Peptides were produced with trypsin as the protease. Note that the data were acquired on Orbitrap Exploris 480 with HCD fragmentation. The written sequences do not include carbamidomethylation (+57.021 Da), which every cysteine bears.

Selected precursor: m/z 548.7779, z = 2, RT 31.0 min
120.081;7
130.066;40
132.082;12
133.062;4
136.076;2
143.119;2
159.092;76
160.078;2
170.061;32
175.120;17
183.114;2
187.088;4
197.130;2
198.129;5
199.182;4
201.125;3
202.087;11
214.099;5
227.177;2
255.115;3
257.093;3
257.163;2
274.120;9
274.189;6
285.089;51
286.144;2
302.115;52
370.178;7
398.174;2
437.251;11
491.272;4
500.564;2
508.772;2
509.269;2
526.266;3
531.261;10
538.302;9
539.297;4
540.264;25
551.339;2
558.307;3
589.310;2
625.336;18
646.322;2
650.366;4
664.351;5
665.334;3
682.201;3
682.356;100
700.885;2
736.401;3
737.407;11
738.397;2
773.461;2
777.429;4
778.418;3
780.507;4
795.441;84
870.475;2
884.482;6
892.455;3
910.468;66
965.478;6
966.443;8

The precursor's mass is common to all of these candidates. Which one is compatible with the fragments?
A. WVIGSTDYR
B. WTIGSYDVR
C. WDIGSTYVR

Choice C (WDIGSTYVR). Matching the b and y ions to the spectrum gives 2 for A, 3 for B and 9 for C.

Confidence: confident
Marked peaks: 682.356 y6+, 795.441 y7+, 159.092 imm(W), 910.468 y8+, 302.115 b2+, 540.264 p-NH3++, 625.336 y5+, 175.120 y1+, 437.251 y3+, 538.302 y4+, 274.120 a2+, 274.189 y2+, 664.351 y6-H2O+, 777.429 y7-H2O+, 892.455 y8-H2O+, 665.334 y6-NH3+, 778.418 y7-NH3+, 136.076 imm(Y), 286.144 internal-DIG, 257.163 y2-NH3+